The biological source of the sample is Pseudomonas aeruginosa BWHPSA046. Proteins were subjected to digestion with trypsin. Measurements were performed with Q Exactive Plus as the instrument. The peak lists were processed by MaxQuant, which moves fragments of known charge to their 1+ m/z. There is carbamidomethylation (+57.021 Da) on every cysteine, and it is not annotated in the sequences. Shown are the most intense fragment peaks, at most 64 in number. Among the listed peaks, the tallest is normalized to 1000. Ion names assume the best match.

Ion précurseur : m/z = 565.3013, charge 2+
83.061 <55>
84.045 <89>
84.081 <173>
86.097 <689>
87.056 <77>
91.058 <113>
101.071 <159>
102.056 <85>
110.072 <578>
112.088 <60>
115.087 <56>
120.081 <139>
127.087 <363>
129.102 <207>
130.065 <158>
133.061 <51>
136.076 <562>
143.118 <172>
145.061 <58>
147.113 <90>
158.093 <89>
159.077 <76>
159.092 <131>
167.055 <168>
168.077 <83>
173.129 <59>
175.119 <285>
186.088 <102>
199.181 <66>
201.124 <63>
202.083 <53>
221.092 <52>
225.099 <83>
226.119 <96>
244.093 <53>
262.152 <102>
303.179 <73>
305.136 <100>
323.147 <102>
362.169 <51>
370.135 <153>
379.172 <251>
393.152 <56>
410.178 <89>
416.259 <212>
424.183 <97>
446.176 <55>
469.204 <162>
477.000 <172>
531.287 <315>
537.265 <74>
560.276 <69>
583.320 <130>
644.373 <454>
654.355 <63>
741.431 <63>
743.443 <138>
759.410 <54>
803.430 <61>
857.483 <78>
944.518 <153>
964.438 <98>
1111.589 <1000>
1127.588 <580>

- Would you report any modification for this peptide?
  No.

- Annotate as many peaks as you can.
  y_1 +R	175.119
y_2 +Q	303.179
y_3 +L	416.259
y_4 +D	531.287
y_5 +I	644.373
y_6 +V	743.443
y_7 +N	857.483
y_8 +S	944.518
b_2 +QG	186.088
b_2-H2O	168.077
b_4-NH3	370.135
b_5-NH3	469.204
a_1	101.071
a_2	158.093
imm(Q-NH3)	84.045
imm(L/I)	86.097
imm(N)	87.056
imm(R-NH3)	112.088

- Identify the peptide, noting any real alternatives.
  QGSNVIDLQR (confidence 99%)

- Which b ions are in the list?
  b2.

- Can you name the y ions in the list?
  y1, y2, y3, y4, y5, y6, y7 and y8.